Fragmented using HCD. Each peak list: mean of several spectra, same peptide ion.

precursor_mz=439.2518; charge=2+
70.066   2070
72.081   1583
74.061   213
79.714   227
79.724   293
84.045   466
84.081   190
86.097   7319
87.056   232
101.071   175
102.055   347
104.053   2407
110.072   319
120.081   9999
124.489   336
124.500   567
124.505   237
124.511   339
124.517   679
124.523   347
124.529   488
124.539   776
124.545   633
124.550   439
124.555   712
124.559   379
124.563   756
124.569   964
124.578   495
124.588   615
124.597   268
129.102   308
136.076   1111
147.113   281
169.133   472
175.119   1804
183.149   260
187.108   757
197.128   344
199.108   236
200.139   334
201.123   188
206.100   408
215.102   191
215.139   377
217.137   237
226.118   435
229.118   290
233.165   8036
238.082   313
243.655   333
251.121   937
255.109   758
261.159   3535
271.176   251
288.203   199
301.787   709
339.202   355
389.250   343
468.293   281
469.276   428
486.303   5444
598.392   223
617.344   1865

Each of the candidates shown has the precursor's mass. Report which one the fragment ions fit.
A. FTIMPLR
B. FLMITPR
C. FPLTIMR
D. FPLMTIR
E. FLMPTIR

Choice E, FLMPTIR.

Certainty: 99%
Assigned peaks: 70.066: immonium P | 74.061: immonium T | 86.097: immonium L/I | 104.053: immonium M | 120.081: immonium F | 175.119: y1 | 197.128: int. TI-H2O | 199.108: int. PT | 215.139: int. TI | 233.165: a2 | 243.655: y4 2+ | 261.159: b2 | 271.176: y2-NH3 | 288.203: y2 | 389.250: y3 | 468.293: y4-H2O | 469.276: y4-NH3 | 486.303: y4 | 617.344: y5